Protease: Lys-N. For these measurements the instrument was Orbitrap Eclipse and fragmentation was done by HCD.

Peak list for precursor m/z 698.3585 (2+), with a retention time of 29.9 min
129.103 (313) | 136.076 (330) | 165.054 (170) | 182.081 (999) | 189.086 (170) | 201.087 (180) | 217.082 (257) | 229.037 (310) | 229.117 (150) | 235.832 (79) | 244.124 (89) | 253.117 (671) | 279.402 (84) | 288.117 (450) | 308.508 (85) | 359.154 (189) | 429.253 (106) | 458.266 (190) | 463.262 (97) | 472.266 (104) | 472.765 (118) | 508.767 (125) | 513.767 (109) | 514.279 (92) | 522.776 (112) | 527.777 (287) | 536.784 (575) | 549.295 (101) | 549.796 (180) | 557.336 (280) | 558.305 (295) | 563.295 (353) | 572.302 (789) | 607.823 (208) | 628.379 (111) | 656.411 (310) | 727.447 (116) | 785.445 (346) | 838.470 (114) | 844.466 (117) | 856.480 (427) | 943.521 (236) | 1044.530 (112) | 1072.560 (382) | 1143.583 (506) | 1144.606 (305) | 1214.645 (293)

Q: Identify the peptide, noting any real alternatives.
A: KKNSVVEASEAAY, secure

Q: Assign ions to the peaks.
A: 182.081 y1+; 253.117 y2+; 458.266 b4+; 557.336 b5+; 656.411 b6+; 785.445 b7+; 856.480 b8+; 943.521 b9+; 472.266 b9++; 1072.560 b10+; 536.784 b10++; 1143.583 b11+; 572.302 b11++; 1214.645 b12+; 607.823 b12++; 838.470 b8-H2O+; 463.262 b9-H2O++; 527.777 b10-H2O++; 563.295 b11-H2O++; 189.086 int(SE-CO); 201.087 int(EA); 217.082 int(SE); 229.117 int(VE); 288.117 int(EAS); 359.154 int(ASEA); 136.076 imm(Y); 472.765 b9++ 13C